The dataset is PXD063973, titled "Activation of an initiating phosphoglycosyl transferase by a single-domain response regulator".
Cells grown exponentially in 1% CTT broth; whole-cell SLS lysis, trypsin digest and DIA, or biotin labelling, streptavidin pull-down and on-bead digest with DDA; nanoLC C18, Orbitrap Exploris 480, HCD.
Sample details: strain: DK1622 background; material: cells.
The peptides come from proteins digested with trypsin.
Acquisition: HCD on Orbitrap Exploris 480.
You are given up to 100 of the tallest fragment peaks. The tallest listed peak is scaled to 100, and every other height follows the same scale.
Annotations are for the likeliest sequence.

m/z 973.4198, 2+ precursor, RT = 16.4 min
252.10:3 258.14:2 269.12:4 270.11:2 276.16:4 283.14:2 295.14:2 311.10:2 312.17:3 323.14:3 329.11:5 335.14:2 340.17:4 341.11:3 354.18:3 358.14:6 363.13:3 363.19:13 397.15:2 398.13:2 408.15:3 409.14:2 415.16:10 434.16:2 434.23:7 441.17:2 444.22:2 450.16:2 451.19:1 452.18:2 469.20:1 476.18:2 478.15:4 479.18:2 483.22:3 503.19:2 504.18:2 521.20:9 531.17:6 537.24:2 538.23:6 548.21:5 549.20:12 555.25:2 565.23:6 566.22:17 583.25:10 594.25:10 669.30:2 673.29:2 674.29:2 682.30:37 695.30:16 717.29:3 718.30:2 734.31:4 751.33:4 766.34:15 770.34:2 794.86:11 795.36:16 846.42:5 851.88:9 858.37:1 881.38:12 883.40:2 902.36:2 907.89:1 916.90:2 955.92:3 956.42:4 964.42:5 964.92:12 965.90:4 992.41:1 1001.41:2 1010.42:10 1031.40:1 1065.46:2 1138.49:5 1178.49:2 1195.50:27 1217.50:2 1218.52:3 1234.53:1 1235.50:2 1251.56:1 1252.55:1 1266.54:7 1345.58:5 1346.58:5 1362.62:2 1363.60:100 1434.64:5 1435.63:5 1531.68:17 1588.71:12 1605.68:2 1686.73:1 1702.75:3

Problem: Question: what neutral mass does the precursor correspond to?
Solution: Taking the proton mass 1.00728 off the m/z and then multiplying by 2 gives 1944.825 Da.

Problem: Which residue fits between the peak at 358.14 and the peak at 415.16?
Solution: Gap: 57.02 | Match: glycine (G) | Residue mass: 57.02

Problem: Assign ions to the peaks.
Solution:
276.16 → y2
363.19 → y3
434.23 → y4
594.25 → y5
695.30 → y6
881.38 → y7
1010.42 → y8
1138.49 → y9
1195.50 → y10
1266.54 → y11
1363.60 → y12
682.30 → y12^2
1434.64 → y13
1531.68 → y14
766.34 → y14^2
1588.71 → y15
794.86 → y15^2
1702.75 → y16
851.88 → y16^2
358.14 → b3
415.16 → b4
583.25 → b6
751.33 → b8
1065.46 → b11
258.14 → y2-H2O
992.41 → y8-H2O
1345.58 → y12-H2O
1346.58 → y12-NH3
673.29 → y12-H2O^2
907.89 → y17-NH3^2
341.11 → b3-NH3
397.15 → b4-H2O
398.13 → b4-NH3
565.23 → b6-H2O
566.22 → b6-NH3
734.31 → b8-NH3
555.25 → a6
964.42 → p-H2O^2
269.12 → internal NGP
354.18 → internal PAGQ
483.22 → internal PAGQE
669.30 → internal PAGQEW
795.36 → y15^2 iso1

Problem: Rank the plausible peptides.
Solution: NENGPAPAGQEWTC[Carbamidomethyl]ASEK
How sure: 99%